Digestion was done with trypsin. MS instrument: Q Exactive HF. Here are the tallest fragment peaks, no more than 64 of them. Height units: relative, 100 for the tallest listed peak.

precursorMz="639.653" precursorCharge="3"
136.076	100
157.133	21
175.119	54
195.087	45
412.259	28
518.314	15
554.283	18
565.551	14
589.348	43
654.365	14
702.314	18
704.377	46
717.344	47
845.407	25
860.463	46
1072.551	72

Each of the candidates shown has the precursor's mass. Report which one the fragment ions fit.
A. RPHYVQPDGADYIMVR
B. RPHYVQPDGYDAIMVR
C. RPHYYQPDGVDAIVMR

C, RPHYYQPDGVDAIVMR. The matched b and y ions number 3 for A, 5 for B and 9 for C.

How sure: firm
Fragment annotation:
Y immonium: 136.08
y10: 1072.55
y1: 175.12
b5: 717.34
y6: 704.38
y8: 860.46
y5: 589.35
b6: 845.41
b4: 554.28
y4: 518.31